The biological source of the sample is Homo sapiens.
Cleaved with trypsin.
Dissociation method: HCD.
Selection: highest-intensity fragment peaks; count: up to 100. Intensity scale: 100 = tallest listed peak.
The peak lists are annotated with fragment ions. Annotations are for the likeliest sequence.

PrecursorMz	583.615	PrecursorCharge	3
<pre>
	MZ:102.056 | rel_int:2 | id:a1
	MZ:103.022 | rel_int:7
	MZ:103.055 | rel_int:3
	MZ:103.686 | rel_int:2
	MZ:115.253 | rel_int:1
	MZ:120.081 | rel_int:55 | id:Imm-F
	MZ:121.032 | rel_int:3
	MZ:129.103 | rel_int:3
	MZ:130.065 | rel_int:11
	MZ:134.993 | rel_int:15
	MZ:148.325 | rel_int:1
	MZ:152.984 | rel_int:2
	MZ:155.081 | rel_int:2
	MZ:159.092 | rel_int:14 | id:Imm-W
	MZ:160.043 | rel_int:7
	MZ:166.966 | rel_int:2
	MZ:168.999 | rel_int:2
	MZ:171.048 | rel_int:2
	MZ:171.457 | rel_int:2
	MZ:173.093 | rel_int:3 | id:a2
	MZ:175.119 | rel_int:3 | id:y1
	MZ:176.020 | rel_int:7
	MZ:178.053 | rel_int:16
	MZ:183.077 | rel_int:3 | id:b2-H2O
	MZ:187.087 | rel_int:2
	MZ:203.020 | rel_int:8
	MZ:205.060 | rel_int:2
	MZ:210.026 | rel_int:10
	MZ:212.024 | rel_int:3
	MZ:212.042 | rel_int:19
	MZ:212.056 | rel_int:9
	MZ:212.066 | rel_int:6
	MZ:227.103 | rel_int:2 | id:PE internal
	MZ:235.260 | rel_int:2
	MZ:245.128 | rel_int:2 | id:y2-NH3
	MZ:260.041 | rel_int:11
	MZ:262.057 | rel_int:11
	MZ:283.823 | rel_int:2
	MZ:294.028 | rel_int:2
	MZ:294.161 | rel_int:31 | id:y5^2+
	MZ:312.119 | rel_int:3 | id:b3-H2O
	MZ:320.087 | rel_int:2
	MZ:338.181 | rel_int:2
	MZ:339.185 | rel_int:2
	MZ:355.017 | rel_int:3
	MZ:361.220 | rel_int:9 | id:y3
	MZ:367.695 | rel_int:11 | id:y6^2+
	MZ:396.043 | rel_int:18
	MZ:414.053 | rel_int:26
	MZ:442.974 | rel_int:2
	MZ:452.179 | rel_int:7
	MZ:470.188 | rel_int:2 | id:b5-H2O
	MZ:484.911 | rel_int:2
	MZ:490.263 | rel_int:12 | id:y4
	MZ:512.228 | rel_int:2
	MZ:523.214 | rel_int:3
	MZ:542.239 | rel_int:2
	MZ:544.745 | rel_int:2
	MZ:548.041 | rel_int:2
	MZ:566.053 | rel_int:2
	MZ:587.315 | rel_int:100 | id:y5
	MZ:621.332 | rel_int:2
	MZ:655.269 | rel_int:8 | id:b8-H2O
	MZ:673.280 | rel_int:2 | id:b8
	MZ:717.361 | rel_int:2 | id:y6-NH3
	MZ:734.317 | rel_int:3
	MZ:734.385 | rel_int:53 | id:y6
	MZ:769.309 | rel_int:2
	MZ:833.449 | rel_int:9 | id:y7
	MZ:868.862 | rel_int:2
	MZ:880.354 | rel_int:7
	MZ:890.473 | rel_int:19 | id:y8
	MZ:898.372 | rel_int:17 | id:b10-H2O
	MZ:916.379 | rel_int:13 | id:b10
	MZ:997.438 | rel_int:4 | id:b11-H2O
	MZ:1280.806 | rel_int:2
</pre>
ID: EAEGTAGGWGVFPEVSR, firm
Theoretical neutral mass: 1747.8166 Da
From protein: Immediate early response gene 5 protein (IER5, Q5VY09)
Location: 154-170